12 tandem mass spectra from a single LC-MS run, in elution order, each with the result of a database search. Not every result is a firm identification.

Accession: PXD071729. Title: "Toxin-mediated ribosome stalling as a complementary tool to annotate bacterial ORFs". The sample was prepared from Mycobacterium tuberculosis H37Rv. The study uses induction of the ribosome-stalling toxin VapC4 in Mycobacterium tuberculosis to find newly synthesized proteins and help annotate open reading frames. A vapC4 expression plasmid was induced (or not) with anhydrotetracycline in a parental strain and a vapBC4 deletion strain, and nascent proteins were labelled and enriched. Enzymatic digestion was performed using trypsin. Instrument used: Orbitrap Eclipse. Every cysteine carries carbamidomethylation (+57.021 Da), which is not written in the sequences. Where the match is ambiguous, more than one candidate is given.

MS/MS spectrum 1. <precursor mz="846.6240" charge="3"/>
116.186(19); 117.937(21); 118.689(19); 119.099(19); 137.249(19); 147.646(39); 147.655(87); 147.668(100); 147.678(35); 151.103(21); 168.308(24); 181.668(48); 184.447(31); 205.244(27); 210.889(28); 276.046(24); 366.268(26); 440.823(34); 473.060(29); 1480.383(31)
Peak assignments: -
Leading candidate: no confident match

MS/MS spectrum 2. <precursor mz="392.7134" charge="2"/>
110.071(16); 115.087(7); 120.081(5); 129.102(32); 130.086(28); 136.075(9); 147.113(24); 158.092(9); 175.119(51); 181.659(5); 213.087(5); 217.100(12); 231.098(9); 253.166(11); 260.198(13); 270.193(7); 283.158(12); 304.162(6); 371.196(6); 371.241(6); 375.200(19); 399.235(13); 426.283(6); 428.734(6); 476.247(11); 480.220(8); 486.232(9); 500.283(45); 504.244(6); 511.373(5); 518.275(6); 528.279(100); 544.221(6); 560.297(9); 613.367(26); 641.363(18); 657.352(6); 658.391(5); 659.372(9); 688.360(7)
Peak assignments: -
Leading candidate: unassigned

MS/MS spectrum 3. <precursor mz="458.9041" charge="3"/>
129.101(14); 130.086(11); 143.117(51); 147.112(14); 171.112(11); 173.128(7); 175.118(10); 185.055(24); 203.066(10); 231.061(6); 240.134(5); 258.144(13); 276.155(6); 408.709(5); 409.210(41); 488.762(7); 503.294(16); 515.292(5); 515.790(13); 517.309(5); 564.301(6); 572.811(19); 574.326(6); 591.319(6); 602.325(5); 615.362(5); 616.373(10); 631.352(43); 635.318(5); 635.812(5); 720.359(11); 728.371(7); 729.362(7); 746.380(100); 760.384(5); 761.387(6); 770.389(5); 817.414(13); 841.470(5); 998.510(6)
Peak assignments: -
Leading candidate: no confident match

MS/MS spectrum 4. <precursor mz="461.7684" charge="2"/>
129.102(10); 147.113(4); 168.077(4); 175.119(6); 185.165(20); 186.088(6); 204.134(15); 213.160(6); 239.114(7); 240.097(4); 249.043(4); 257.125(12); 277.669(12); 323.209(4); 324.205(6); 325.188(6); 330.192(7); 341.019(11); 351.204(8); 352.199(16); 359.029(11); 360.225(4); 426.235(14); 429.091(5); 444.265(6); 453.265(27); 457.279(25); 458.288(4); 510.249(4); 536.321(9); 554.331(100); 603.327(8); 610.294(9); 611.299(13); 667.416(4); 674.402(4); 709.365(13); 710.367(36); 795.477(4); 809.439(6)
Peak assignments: y1 at 175.119, y6 at 710.367, y7 at 809.439, b2 at 213.160, b5 at 554.331, b5-18 at 536.321, a2 at 185.165
Leading candidate: LVMPIGHR 30%

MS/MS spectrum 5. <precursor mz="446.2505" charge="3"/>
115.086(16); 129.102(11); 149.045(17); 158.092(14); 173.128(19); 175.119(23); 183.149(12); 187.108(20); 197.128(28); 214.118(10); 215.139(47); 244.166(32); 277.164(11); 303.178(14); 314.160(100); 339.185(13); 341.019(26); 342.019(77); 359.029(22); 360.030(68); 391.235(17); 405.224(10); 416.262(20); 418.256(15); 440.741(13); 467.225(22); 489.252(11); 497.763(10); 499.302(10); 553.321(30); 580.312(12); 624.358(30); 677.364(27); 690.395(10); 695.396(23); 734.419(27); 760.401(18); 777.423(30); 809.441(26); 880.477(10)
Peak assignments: y1 at 175.119, y3 at 303.178, y4 at 416.262, y5 at 553.321, y5^2 at 277.164, a2 at 158.092
Leading candidate: QGITEAALHIAGR 75%
Looks chimeric with: EIVNANAAHLQR [z=3] - y5 at 624.358, y6 at 695.396, y7 at 809.441, y8 at 880.477

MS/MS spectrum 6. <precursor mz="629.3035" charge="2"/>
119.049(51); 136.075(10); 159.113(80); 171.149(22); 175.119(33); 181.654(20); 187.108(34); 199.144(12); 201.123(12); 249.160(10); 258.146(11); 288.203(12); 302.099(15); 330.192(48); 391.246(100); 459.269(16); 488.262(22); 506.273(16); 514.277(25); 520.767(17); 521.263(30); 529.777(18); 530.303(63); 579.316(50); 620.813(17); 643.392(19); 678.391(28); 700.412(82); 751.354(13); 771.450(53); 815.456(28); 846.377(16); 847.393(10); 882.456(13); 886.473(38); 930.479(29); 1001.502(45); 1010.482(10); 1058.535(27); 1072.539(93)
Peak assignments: -
Leading candidate: unassigned
Several fragments fit a peptide of similar m/z: SVADDAGLAANVR [z=2] - y1 at 175.119, b2 at 187.108, b3 at 258.146, y4 at 459.269, y5 at 530.303, y6 at 643.392, y7 at 700.412, y8 at 771.450, y9 at 886.473, y10 at 1001.502, y11 at 1072.539

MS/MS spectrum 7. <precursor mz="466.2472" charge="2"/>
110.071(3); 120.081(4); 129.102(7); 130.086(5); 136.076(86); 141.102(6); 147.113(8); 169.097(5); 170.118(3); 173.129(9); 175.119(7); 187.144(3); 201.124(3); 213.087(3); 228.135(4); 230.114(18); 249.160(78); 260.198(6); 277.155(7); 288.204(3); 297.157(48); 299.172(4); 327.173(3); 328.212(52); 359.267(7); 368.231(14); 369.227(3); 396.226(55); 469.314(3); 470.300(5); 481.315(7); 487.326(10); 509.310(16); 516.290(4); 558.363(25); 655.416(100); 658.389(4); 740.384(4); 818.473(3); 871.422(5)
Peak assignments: -
Leading candidate: no reliable match
Several fragments fit a peptide of similar m/z: LYPAQVIK [z=2] - y1 at 147.113, y2 at 260.198, b2 at 277.155, y3 at 359.267, y4 at 487.326, y5 at 558.363, y6 at 655.416, y7 at 818.473

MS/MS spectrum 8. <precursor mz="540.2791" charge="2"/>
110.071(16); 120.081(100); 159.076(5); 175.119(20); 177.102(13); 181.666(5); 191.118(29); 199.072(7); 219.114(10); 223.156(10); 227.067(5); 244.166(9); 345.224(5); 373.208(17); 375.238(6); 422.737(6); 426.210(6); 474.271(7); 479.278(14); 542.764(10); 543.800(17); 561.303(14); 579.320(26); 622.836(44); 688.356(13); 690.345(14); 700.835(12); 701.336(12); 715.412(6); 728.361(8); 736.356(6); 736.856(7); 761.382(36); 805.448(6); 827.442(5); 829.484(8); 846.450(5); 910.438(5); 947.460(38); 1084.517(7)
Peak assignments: -
Leading candidate: unidentified
Several fragments fit a peptide of similar m/z: FASGATHWAEGETVR [z=3] - y1 at 175.119, b2 at 219.114, y5 at 561.303, y6 at 690.345, y7 at 761.382, y8 at 947.460, y9 at 1084.517

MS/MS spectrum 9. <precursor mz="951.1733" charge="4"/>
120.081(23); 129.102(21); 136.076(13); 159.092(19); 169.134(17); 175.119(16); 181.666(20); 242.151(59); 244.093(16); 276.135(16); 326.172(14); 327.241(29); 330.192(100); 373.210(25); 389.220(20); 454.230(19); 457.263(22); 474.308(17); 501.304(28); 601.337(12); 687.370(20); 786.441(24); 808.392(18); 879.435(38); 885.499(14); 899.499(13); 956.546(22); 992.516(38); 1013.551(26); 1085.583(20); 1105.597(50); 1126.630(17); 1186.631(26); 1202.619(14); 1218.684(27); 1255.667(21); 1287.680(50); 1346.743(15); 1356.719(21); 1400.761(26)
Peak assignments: -
Leading candidate: no peptide assigned
Several fragments fit a peptide of similar m/z: WDATATELNNALQNLAR [z=2] - y1 at 175.119, y5 at 601.337, y8 at 899.499, y9 at 1013.551, y10 at 1126.630, y12 at 1356.719

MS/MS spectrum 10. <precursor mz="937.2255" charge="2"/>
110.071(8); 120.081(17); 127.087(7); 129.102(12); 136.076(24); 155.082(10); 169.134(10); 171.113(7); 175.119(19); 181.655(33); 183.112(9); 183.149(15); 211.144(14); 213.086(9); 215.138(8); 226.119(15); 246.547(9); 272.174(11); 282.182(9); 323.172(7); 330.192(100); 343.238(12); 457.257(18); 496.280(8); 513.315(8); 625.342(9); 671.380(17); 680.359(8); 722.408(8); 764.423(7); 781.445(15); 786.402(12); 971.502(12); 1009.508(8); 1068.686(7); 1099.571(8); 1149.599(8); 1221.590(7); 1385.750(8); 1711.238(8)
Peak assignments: -
Leading candidate: no reliable match

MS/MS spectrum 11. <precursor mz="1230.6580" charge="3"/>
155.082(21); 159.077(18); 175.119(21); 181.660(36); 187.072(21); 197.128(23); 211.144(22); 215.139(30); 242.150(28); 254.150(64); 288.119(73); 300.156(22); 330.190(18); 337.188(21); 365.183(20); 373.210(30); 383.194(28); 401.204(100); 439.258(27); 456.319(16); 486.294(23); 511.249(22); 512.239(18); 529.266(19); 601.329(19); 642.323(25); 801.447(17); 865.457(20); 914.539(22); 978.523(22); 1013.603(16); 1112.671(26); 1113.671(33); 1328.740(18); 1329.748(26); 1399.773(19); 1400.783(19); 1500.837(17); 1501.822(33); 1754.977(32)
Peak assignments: -
Leading candidate: not identified

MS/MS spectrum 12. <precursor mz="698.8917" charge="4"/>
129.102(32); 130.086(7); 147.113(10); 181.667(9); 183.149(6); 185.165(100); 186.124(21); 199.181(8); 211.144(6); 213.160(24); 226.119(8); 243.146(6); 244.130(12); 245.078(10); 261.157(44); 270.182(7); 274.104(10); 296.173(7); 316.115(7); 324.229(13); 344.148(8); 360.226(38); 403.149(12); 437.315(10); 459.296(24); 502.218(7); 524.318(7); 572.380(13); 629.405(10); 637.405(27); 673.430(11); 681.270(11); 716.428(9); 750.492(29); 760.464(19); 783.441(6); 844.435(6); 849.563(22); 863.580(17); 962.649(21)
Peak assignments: -
Leading candidate: not identified